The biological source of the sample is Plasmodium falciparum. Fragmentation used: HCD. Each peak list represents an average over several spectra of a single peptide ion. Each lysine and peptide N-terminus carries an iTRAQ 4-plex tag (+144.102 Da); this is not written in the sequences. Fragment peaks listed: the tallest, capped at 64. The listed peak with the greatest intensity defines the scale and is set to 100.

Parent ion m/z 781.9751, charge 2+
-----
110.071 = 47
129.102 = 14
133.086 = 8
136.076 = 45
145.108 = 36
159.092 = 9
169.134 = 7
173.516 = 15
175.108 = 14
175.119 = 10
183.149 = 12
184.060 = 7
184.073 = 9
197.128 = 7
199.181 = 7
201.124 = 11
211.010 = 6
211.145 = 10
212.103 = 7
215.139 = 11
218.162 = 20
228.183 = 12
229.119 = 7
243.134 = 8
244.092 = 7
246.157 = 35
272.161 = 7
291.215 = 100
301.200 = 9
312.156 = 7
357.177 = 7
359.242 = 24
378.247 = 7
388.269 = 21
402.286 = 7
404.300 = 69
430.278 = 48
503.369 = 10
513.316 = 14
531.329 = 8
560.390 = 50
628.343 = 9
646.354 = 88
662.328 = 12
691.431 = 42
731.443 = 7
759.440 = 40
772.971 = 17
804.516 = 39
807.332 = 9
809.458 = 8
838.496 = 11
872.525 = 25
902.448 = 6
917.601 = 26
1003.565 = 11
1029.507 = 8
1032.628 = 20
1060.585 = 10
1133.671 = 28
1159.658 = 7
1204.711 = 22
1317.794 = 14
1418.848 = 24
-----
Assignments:
y1 +K	291.215
y2 +L	404.300
y3 +V	503.369
y4 +G	560.390
y5 +M	691.431
y6 +L	804.516
y7 +I	917.601
y8 +D	1032.628
y9 +T	1133.671
y10 +A	1204.711
y11 +L	1317.794
b1 +T	246.157
b2 +L	359.242
b3 +A	430.278
b4 +T	531.329
b5 +D	646.354
b6 +I	759.440
b7 +L	872.525
b8 +M	1003.565
b9 +G	1060.585
b10 +V	1159.658
b4-H2O	513.316
b5-H2O	628.343
a1	218.162
a3	402.286
a6	731.443
precursor-H2O^2+	772.971
int DI-CO	201.124
int DI	229.119
intact tag	145.108
Proposed sequence: TLATDILMGVLK (0.99)
Mods: only the fixed ones | Formula: C65[13C]6H127N15[15N]2O19S | Monoisotopic mass: 1561.9357 Da | Bond coverage: 11 of 11